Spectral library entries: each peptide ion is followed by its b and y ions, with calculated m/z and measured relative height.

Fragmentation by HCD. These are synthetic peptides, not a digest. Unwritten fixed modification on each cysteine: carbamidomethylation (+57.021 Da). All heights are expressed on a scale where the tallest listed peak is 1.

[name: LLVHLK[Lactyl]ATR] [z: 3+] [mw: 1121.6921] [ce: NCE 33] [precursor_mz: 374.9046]
{175.119, 0.298} <y1>
{227.175, 0.031} <b2>
{276.167, 0.041} <y2>
{330.706, 0.017} <y5 2+>
{347.204, 0.164} <y3>
{399.235, 0.861} <y6 2+>
{448.769, 0.072} <y7 2+>
{463.303, 0.024} <b4>
{505.311, 0.021} <y8 2+>
{547.320, 0.598} <y4>
{660.404, 1.000} <y5>
{797.463, 0.340} <y6>
{896.531, 0.026} <y7>
$$$$

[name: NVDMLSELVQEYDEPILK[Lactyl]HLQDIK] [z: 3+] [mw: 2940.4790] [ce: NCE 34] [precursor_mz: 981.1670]
{147.113, 0.140} <y1>
{214.119, 0.743} <b2>
{260.197, 0.321} <y2>
{329.146, 1.000} <b3>
{375.224, 0.088} <y3>
{460.186, 0.202} <b4>
{503.282, 0.138} <y4>
{573.270, 0.096} <b5>
{616.366, 0.183} <y5>
{638.885, 0.089} <y10 2+>
{660.302, 0.025} <b6>
{753.425, 0.502} <y6>
{760.920, 0.021} <y12 2+>
{789.345, 0.033} <b7>
{842.451, 0.029} <y13 2+>
{902.429, 0.043} <b8>
{906.973, 0.024} <y14 2+>
{953.541, 0.273} <y7>
{971.002, 0.046} <y15 2+>
{1020.536, 0.042} <y16 2+>
{1066.625, 0.243} <y8>
{1077.078, 0.025} <y17 2+>
{1179.710, 0.044} <y9>
{1185.115, 0.047} <y19 2+>
{1241.657, 0.044} <y20 2+>
{1276.762, 0.605} <y10>
{1364.691, 0.022} <y22 2+>
{1405.805, 0.178} <y11>
{1520.832, 0.198} <y12>
{1683.895, 0.188} <y13>
{1812.938, 0.115} <y14>
{1940.996, 0.049} <y15>
$$$$

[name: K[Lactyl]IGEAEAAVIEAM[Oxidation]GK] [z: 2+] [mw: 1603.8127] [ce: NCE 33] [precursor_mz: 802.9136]
{147.113, 0.545} <y1>
{204.134, 0.223} <y2>
{314.207, 0.427} <b2>
{371.229, 0.299} <b3>
{386.198, 0.271} <b7 2+>
{422.207, 0.620} <y4>
{500.271, 0.248} <b4>
{551.249, 0.551} <y5>
{664.333, 0.437} <y6>
{763.402, 0.305} <y7>
{905.476, 0.700} <y9>
{1105.556, 0.622} <y11>
{1291.620, 1.000} <y13>
$$$$

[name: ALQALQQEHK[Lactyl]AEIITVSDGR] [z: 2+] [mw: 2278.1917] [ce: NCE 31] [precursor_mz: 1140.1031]
{175.119, 0.086} <y1>
{185.128, 0.066} <b2>
{232.140, 1.000} <y2>
{313.187, 0.431} <b3>
{347.167, 0.086} <y3>
{384.224, 0.545} <b4>
{434.199, 0.685} <y4>
{497.308, 0.236} <b5>
{533.268, 0.271} <y5>
{625.367, 0.115} <b6>
{634.315, 0.680} <y6>
{645.844, 0.011} <b11 2+>
{699.373, 0.063} <y12 2+>
{710.365, 0.028} <b12 2+>
{747.400, 0.390} <y7>
{753.425, 0.082} <b7>
{766.907, 0.038} <b13 2+>
{823.449, 0.031} <b14 2+>
{827.923, 0.045} <y14 2+>
{860.484, 0.281} <y8>
{873.973, 0.034} <b15 2+>
{882.468, 0.121} <b8>
{891.953, 0.097} <y15 2+>
{948.495, 0.160} <y16 2+>
{967.023, 0.014} <b17 2+>
{984.013, 0.290} <y17 2+>
{989.526, 0.205} <y9>
{1019.527, 0.193} <b9>
{1024.537, 0.003} <b18 2+>
{1048.043, 0.154} <y18 2+>
{1060.563, 0.416} <y10>
{1104.585, 0.014} <y19 2+>
{1219.643, 0.300} <b10>
{1260.679, 0.253} <y11>
{1290.680, 0.158} <b11>
{1397.738, 0.418} <y12>
{1419.723, 0.099} <b12>
{1526.781, 0.236} <y13>
{1532.807, 0.172} <b13>
{1645.891, 0.112} <b14>
{1654.839, 0.144} <y14>
{1746.938, 0.003} <b15>
{1782.898, 0.124} <y15>
{1846.007, 0.034} <b16>
{1895.982, 0.051} <y16>
{1933.039, 0.005} <b17>
{1967.019, 0.020} <y17>
$$$$

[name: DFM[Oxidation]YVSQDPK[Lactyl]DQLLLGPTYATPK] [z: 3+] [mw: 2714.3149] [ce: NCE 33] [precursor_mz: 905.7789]
{147.113, 0.143} <y1>
{244.166, 0.307} <y2>
{263.103, 0.070} <b2>
{345.213, 0.201} <y3>
{389.211, 0.035} <y7 2+>
{410.138, 0.983} <b3>
{416.250, 0.061} <y4>
{573.201, 0.417} <b4>
{579.314, 0.058} <y5>
{672.270, 0.304} <b5>
{680.361, 0.026} <y6>
{759.302, 0.042} <b6>
{777.414, 0.355} <y7>
{834.436, 1.000} <y8>
{857.475, 0.027} <y15 2+>
{947.520, 0.650} <y9>
{1002.387, 0.064} <b8>
{1060.604, 0.321} <y10>
{1173.688, 0.120} <y11>
{1301.746, 0.028} <y12>
{1416.773, 0.050} <y13>
{1713.942, 0.028} <y15>
$$$$

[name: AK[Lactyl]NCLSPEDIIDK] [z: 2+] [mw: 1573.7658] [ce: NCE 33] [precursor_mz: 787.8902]
{147.113, 0.331} <y1>
{262.140, 0.308} <y2>
{272.160, 0.832} <b2>
{375.224, 0.253} <y3>
{386.203, 0.241} <b3>
{488.308, 0.166} <y4>
{603.335, 0.168} <y5>
{829.430, 1.000} <y7>
{916.462, 0.868} <y8>
{1029.546, 0.296} <y9>
$$$$

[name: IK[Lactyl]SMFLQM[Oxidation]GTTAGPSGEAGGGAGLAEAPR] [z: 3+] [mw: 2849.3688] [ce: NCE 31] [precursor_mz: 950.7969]
{172.108, 0.034} <y3 2+>
{175.119, 0.513} <y1>
{201.123, 0.070} <b3 2+>
{272.172, 0.518} <y2>
{314.207, 0.497} <b2>
{343.209, 0.654} <y3>
{401.239, 0.482} <b3>
{472.251, 0.306} <y4>
{478.251, 0.026} <y11 2+>
{513.770, 0.075} <y12 2+>
{532.280, 0.028} <b4>
{534.267, 0.264} <b8 2+>
{543.289, 0.366} <y5>
{562.778, 0.060} <b9 2+>
{578.291, 0.025} <y13 2+>
{606.802, 0.052} <y14 2+>
{613.301, 0.031} <b10 2+>
{663.825, 0.019} <b11 2+>
{679.348, 0.068} <b5>
{698.844, 0.281} <y16 2+>
{699.344, 0.147} <b12 2+>
{713.394, 0.649} <y7>
{727.355, 0.504} <y17 2+>
{727.855, 0.030} <b13 2+>
{776.381, 0.156} <b14 2+>
{784.431, 0.285} <y8>
{792.432, 0.201} <b6>
{841.453, 0.062} <y9>
{848.408, 0.091} <b16 2+>
{898.474, 0.257} <y10>
{920.491, 0.071} <b7>
{955.496, 1.000} <y11>
{1026.533, 0.426} <y12>
{1067.526, 0.040} <b8>
{1086.521, 0.094} <y24 2+>
{1154.551, 0.170} <b24 2+>
{1155.575, 0.260} <y13>
{1212.597, 0.117} <y14>
{1225.596, 0.122} <b10>
{1299.629, 0.088} <y15>
{1326.643, 0.038} <b11>
{1396.682, 0.027} <y16>
{1397.680, 0.115} <b12>
{1453.703, 0.253} <y17>
{1454.702, 0.438} <b13>
{1524.740, 0.227} <y18>
{1625.788, 0.071} <y19>
$$$$

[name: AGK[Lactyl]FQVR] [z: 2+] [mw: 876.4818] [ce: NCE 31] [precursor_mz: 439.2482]
{129.066, 0.110} <b2>
{175.119, 0.544} <y1>
{274.187, 0.295} <y2>
{329.182, 0.287} <b3>
{375.219, 0.301} <y5 2+>
{402.246, 0.209} <y3>
{403.730, 0.031} <y6 2+>
{476.250, 0.045} <b4>
{549.314, 1.000} <y4>
{604.309, 0.010} <b5>
{749.430, 0.096} <y5>
{806.452, 0.174} <y6>
$$$$

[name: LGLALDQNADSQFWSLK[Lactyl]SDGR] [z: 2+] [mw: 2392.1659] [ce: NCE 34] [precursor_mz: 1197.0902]
{171.113, 0.274} <b2>
{175.119, 0.700} <y1>
{232.140, 1.000} <y2>
{284.197, 0.498} <b3>
{355.234, 0.555} <b4>
{434.199, 0.479} <y4>
{634.315, 0.541} <y5>
{834.432, 0.995} <y7>
{1020.511, 0.804} <y8>
{1167.579, 0.285} <y9>
{1382.670, 0.344} <y11>
{1497.697, 0.308} <y12>
{1682.777, 0.310} <y14>
{1925.862, 0.281} <y16>
$$$$

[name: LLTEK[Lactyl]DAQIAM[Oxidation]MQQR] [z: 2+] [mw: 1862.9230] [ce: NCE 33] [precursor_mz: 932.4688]
{175.119, 1.000} <y1>
{227.175, 0.453} <b2>
{303.178, 0.212} <y2>
{328.223, 0.178} <b3>
{431.236, 0.286} <y3>
{562.277, 0.109} <y4>
{709.312, 0.339} <y5>
{717.354, 0.393} <b12 2+>
{772.409, 0.215} <b6>
{780.349, 0.918} <y6>
{893.433, 0.698} <y7>
{971.504, 0.129} <b8>
{1021.492, 0.383} <y8>
{1092.529, 0.426} <y9>
{1207.556, 0.562} <y10>
{1302.661, 0.552} <b11>
{1407.672, 0.229} <y11>
$$$$

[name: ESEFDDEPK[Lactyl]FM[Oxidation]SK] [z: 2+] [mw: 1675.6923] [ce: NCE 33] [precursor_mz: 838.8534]
{147.113, 0.155} <y1>
{217.082, 0.241} <b2>
{234.145, 0.159} <y2>
{346.124, 0.155} <b3>
{381.180, 0.307} <y3>
{413.212, 0.063} <y6 2+>
{528.249, 0.427} <y4>
{728.365, 0.099} <y5>
{825.417, 1.000} <y6>
{954.460, 0.191} <y7>
{1069.487, 0.237} <y8>
{1184.514, 0.356} <y9>
{1331.582, 0.175} <y10>
$$$$